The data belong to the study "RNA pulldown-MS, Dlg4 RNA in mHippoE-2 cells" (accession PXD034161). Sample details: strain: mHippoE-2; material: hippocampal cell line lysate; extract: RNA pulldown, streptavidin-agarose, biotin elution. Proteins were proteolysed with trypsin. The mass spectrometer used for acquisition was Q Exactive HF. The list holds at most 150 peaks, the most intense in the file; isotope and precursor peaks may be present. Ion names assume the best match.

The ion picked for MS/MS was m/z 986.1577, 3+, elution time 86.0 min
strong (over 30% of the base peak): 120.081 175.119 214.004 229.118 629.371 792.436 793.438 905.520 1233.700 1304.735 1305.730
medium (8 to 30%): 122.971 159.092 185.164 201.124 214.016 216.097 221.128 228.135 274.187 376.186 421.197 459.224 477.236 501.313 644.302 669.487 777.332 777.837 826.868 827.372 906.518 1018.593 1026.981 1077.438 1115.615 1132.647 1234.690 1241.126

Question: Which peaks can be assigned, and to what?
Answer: {"120.081": "immonium F", "159.092": "immonium W", "175.119": "y1", "201.124": "a2", "216.097": "internal TN", "228.135": "internal NL", "229.118": "b2", "274.187": "y2", "376.186": "b3", "421.197": "internal PWH", "459.224": "b4-H2O", "477.236": "b4", "501.313": "y4", "629.371": "y5", "777.332": "b13²⁺", "777.837": "b13²⁺ 13C", "792.436": "y6", "793.438": "y6 13C", "826.868": "b14²⁺", "827.372": "b14²⁺ 13C", "905.520": "y7", "906.518": "y7 13C", "1115.615": "y9-NH3", "1132.647": "y9", "1233.700": "y10", "1304.735": "y11", "1305.730": "y11 13C"}

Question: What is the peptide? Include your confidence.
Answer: {"EVFTPWHNPSEDNVATNLIYQQVVR": 0.99}

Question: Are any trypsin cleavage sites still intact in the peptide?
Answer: Missed sites: 0.

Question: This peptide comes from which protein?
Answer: Unconventional myosin-VIIa (Myo7a, P97479), residues 1349 to 1373.